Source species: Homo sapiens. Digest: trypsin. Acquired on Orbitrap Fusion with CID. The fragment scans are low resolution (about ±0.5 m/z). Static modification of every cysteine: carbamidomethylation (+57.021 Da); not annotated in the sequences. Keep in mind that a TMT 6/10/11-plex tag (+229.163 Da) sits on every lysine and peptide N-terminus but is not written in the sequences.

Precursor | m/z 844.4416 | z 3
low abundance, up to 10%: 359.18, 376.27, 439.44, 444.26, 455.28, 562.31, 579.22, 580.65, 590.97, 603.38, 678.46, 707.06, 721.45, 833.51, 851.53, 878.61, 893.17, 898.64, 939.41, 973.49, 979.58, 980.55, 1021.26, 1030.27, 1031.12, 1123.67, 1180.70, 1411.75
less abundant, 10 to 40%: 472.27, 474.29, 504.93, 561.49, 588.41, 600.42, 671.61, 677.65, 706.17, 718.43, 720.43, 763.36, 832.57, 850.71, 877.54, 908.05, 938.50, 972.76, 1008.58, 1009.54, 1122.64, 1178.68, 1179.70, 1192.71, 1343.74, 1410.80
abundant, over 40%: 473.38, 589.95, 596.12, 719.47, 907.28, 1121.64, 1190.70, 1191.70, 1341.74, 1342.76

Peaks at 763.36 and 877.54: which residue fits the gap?
The spacing of 114.18 matches asparagine (N), whose residue mass is 114.04.

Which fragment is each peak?
376.27: y1 +K, 473.38: y2 +P, 588.41: y3 +D, 719.47: y4 +M, 832.57: y5 +I, 979.58: y6 +F, 1190.70: y8 +PN, 596.12: y8^2, 677.65: y9^2 +Y, 1410.80: y10 +G, 706.17: y10^2, 600.42: b4, 763.36: b5 +Y, 877.54: b6 +N, 439.44: b6^2, 1008.58: b7 +M, 504.93: b7^2, 1121.64: b8 +I, 561.49: b8^2, 1178.68: b9 +G, 589.95: b9^2, 1341.74: b10 +Y, 671.61: b10^2, 850.71: b13^2 +PNF, 907.28: b14^2 +I, 972.76: b15^2 +M, 1030.27: b16^2 +D, 1021.26: b16-18^2, 474.29: y2 13C, 720.43: y4 13C, 833.51: y5 13C, 878.61: b6 13C, 1009.54: b7 13C, 1122.64: b8 13C, 1179.70: b9 13C, 1191.70: y8 13C, 1342.76: b10 13C, 1411.75: y10 13C

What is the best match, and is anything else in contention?
#1 ADAIYNMIGYPNFIMDPK, 0.99

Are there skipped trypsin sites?
There are none.

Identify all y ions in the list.
y1, y2, y3, y4, y5, y6, y8, y9 and y10.